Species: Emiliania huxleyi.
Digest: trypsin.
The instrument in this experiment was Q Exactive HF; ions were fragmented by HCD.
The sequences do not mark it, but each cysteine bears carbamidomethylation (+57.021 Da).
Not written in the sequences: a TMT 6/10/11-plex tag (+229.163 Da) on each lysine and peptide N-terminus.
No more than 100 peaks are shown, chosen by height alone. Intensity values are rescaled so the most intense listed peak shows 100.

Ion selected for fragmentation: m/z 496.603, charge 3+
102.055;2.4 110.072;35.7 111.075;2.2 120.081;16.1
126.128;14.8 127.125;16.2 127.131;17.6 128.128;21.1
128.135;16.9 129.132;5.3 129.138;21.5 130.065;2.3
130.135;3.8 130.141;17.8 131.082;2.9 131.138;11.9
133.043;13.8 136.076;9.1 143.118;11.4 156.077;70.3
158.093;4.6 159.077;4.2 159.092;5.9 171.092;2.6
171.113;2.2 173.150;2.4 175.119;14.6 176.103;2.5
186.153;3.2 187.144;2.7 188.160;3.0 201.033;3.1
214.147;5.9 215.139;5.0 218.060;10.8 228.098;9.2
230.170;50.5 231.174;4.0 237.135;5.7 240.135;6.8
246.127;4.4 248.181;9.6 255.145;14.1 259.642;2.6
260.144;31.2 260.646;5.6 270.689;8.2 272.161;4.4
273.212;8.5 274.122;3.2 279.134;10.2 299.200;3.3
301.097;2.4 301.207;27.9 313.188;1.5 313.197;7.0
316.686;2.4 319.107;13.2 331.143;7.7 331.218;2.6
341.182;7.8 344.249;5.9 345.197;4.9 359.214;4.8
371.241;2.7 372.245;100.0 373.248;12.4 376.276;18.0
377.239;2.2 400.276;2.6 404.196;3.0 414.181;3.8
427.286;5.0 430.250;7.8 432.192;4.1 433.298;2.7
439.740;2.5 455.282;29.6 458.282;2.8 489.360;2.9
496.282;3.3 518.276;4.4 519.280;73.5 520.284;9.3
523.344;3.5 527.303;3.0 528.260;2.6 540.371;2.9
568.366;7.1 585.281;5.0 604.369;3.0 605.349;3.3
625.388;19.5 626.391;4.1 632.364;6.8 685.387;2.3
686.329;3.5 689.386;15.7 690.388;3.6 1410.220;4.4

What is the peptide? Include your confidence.
AAM[Oxidation]LGITGCLVH [near certain]

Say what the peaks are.
110.072 [imm H]; 111.075 [imm H M+1]; 126.128 [tag reporter]; 127.125 [tag reporter]; 127.131 [tag reporter]; 128.128 [tag reporter]; 128.135 [tag reporter]; 129.132 [tag reporter]; 129.138 [tag reporter]; 130.135 [tag reporter]; 130.141 [tag reporter]; 131.082 [int(TG-CO)]; 131.138 [tag reporter]; 133.043 [imm C(cam)]; 143.118 [int(LG-CO)]; 156.077 [y(1)+]; 159.077 [int(TG)]; 171.113 [int(LG)]; 187.144 [int(IT-CO)]; 215.139 [int(IT)]; 218.060 [int(GC)]; 230.170 [intact tag]; 231.174 [intact tag M+1]; 237.135 [y(2)-H2O+]; 246.127 [int(CL-CO)]; 255.145 [y(2)+]; 272.161 [int(GIT)]; 273.212 [a(1)+]; 274.122 [int(CL)]; 301.097 [int(TGC-H2O)]; 301.207 [b(1)+]; 319.107 [int(TGC)]; 331.143 [int(GCL)]; 344.249 [a(2)+]; 372.245 [b(2)+]; 373.248 [b(2)+ M+1]; 432.192 [int(ITGC)]; 455.282 [b(3)-CH4SO+]; 519.280 [b(3)+]; 520.284 [b(3)+ M+1]; 528.260 [y(4)+]; 568.366 [b(4)-CH4SO+]; 585.281 [y(5)+]; 604.369 [a(4)+]; 625.388 [b(5)-CH4SO+]; 626.391 [b(5)-CH4SO+ M+1]; 632.364 [b(4)+]; 686.329 [y(6)+]; 689.386 [b(5)+]; 690.388 [b(5)+ M+1]

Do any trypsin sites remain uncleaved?
Zero.

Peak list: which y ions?
y1, y2, y4, y5 and y6.

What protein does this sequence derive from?
Light harvesting protein (Lhcf32, R1CP00), residues 187 to 198 (shared; other genes: 3).

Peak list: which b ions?
b1, b2, b3, b4 and b5.